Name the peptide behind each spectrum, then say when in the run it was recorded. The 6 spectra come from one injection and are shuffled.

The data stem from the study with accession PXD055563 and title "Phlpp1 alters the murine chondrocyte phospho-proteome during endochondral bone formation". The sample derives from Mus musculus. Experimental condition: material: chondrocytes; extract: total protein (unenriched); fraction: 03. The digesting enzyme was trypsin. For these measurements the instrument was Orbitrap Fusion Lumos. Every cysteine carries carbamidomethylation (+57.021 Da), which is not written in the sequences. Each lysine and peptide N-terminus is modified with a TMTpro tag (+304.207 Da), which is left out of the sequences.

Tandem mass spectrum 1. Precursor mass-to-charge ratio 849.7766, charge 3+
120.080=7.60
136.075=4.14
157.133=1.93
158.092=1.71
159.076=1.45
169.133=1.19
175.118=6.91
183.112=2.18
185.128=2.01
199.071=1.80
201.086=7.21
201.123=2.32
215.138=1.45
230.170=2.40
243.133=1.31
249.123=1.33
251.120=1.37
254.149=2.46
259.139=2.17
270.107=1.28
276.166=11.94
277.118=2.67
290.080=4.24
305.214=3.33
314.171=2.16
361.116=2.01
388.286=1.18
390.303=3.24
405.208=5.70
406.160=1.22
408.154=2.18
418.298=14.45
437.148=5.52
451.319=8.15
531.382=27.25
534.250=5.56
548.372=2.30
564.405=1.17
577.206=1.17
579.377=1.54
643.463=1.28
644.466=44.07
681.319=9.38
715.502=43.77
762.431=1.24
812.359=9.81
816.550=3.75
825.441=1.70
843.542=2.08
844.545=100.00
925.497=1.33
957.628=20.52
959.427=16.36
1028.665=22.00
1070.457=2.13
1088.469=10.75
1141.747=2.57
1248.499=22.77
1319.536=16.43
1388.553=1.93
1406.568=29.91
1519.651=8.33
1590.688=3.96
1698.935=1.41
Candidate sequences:
1. LLIAELAISACEFMFEETR | 0.99
Marked peaks:
y1	175.118
y2	276.166
y3	405.208
y4	534.250
y5	681.319
y6	812.359
y7	959.427
y8	1088.469
y9	1248.499
y10	1319.536
y11	1406.568
y12	1519.651
y13	1590.688
b1	418.298
b2	531.382
b3	644.466
b4	715.502
b5	844.545
b6	957.628
b7	1028.665
b8	1141.747
y1-NH3	158.092
y2-NH3	259.139
y8-H2O	1070.457
y11-H2O	1388.553
a1	390.303
a5	816.550
internal IA-CO	157.133
internal SA	159.076
internal IS-H2O	183.112
internal IA	185.128
internal AE	201.086
internal IS	201.123
internal EL-CO	215.138
internal EL	243.133
internal EF-CO	249.123
internal EF	277.118
internal CE	290.080
internal IAE	314.171
internal ACE	361.116
internal FEE	406.160
internal CEF	437.148
F immonium	120.080
intact tag	305.214
RT: 134.3 min

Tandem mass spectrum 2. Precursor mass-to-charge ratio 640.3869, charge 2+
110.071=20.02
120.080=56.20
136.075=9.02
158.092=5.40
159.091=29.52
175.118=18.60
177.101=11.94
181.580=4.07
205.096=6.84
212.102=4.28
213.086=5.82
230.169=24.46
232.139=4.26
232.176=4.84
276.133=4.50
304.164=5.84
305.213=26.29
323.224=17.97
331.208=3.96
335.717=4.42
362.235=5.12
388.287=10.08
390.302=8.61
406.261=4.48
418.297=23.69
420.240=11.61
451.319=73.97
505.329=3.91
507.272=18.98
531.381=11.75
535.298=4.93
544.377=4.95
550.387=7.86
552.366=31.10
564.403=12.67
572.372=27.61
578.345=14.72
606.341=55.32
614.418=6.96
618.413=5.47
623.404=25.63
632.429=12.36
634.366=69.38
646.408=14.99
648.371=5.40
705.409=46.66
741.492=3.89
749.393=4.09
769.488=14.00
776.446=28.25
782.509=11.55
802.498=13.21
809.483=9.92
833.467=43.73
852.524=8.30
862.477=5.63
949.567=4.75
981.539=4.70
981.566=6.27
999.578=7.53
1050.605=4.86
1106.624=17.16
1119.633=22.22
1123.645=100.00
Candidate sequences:
1. ILDVGFVGR | 0.99
Marked peaks:
y1	175.118
y2	232.139
y3	331.208
y5	535.298
y6	634.366
y7	749.393
y8	862.477
b1	418.297
b2	531.381
b3	646.408
b5	802.498
b6	949.567
y1-NH3	158.092
a1	390.302
a3	618.413
internal VGF	304.164
F immonium	120.080
intact tag	305.213
RT: 99.1 min

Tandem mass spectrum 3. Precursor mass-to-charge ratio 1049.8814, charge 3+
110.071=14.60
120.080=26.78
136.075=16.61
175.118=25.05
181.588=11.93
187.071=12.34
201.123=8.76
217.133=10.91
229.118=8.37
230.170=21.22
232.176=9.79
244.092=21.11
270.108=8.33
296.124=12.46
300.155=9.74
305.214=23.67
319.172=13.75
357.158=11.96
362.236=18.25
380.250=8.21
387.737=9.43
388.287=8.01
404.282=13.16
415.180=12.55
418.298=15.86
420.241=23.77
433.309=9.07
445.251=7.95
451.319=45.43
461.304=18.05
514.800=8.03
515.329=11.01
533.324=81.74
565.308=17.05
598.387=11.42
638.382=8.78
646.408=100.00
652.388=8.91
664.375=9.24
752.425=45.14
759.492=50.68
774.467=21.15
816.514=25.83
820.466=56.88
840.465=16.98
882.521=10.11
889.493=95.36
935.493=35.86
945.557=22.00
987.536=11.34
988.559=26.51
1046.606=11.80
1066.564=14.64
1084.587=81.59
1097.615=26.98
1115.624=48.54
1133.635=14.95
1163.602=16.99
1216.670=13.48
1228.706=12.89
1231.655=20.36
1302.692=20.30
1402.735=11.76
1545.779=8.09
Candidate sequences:
1. DILQDVLDADLSNEAFPFSTHQLVR | 0.99
Marked peaks:
y1	175.118
y4	515.329
y5	652.388
y7	840.465
y8	987.536
y9	1084.587
y10	1231.655
y11	1302.692
y13	1545.779
b1	420.241
b2	533.324
b3	646.408
b4	774.467
b5	889.493
b6	988.559
b8	1216.670
b10	1402.735
internal DA	187.071
internal LS	201.123
internal LD	229.118
internal QD	244.092
internal LDA	300.155
internal LDAD	415.180
H immonium	110.071
F immonium	120.080
intact tag	305.214
RT: 126.1 min

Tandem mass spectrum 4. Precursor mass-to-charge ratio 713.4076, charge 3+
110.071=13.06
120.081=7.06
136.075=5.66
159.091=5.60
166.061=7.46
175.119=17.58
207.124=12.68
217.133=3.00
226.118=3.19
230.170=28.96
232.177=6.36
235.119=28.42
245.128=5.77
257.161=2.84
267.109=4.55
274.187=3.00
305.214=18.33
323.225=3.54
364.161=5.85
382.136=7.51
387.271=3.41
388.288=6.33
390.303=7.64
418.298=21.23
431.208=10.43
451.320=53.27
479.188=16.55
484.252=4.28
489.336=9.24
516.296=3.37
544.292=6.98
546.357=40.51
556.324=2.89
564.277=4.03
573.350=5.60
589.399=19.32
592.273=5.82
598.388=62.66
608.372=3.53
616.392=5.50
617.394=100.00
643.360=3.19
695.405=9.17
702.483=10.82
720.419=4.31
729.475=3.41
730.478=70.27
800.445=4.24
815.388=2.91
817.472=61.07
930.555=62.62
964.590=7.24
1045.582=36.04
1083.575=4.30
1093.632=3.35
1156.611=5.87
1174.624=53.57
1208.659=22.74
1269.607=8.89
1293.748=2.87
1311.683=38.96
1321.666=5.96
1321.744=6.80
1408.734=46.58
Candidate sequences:
1. LAGALPHEDLPFWLVR | 0.99
Marked peaks:
y1	175.119
y2	274.187
y3	387.271
y4	573.350
y5	720.419
y6	817.472
y7	930.555
y8	1045.582
y9	1174.624
y10	1311.683
y11	1408.734
b1	418.298
b2	489.336
b3	546.357
b4	617.394
b5	730.478
b7	964.590
b8	1093.632
b9	1208.659
b10	1321.744
y2-NH3	257.161
y4-NH3	556.324
y6-NH3	800.445
y9-H2O	1156.611
a1	390.303
a4	589.399
a5	702.483
a10	1293.748
internal PH-CO	207.124
internal PF-CO	217.133
internal PH	235.119
internal PF	245.128
internal HE	267.109
internal PHE	364.161
internal HED	382.136
internal PFW	431.208
internal PHED	479.188
internal LPFW	544.292
internal PHEDL	592.273
internal PFWLV	643.360
H immonium	110.071
F immonium	120.081
W immonium	159.091
intact tag	305.214
RT: 114.5 min

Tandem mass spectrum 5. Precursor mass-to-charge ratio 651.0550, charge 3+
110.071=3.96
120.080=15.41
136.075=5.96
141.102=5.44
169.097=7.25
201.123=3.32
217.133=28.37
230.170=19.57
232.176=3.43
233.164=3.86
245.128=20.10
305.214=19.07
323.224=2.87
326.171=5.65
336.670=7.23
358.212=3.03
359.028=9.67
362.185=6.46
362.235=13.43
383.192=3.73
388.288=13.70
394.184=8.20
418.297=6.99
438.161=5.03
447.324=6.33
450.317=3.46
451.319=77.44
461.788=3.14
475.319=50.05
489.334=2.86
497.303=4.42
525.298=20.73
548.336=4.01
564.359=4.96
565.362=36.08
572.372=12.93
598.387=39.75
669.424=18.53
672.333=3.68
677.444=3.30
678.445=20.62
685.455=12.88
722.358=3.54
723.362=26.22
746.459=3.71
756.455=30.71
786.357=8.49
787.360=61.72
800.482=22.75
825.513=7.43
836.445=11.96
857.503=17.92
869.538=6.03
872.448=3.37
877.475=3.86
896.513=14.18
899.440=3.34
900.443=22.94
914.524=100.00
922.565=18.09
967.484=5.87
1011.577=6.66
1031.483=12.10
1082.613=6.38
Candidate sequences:
1. GLPLDGGPALSAFK | 0.99
Marked peaks:
y1	451.319
y2	598.387
y3	669.424
y4	756.455
y5	869.538
b1	362.235
b2	475.319
b3	572.372
b4	685.455
b5	800.482
b6	857.503
b7	914.524
b8	1011.577
b9	1082.613
y6-H2O	922.565
y6-H2O++	461.788
b7-H2O	896.513
a2	447.324
internal PA-CO	141.102
internal PA	169.097
internal LS	201.123
internal PLD	326.171
internal PLDG	383.192
F immonium	120.080
intact tag	305.214
Further peaks fit a co-eluting peptide: GYM[Oxidation]DLMPFINK, 3+, precursor 651.69. Ions: b2 525.298, y2 565.362, b3 672.333, y3 678.445, b4 787.360, y4 825.513, b5 900.443, b6 1031.483
RT: 106.8 min

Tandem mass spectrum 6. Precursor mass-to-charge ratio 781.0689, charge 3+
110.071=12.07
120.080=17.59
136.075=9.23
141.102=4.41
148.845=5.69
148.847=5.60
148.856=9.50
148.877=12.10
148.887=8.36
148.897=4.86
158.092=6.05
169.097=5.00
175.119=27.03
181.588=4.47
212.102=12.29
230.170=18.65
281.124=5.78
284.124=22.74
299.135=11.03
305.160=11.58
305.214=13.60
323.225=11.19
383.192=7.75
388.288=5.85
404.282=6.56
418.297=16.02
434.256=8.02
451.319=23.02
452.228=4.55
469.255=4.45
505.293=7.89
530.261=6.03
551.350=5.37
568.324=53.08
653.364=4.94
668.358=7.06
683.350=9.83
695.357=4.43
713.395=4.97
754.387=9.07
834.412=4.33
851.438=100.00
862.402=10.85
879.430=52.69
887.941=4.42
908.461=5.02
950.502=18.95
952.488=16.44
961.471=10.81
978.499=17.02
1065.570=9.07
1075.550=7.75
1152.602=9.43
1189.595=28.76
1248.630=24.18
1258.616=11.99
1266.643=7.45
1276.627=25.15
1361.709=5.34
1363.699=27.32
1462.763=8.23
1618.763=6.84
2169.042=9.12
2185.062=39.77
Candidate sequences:
1. RECEVPNSLTPADVFFR | 0.99
Marked peaks:
y1	175.119
y3	469.255
y4	568.324
y5	683.350
y6	754.387
y7	851.438
y8	952.488
y9	1065.570
y10	1152.602
y11	1266.643
y12	1363.699
y13	1462.763
b4	879.430
b5	978.499
b6	1075.550
b7	1189.595
b8	1276.627
b9++	695.357
y1-NH3	158.092
y2-NH3	305.160
y3-NH3	452.228
y7-NH3	834.412
y11-H2O	1248.630
b4-NH3	862.402
b5-NH3	961.471
b8-H2O	1258.616
a5	950.502
internal PA-CO	141.102
internal PA	169.097
internal PN	212.102
internal PNS-H2O	281.124
internal PAD	284.124
internal PNS	299.135
internal PADV	383.192
internal PADVF	530.261
F immonium	120.080
intact tag	305.214
RT: 95.2 min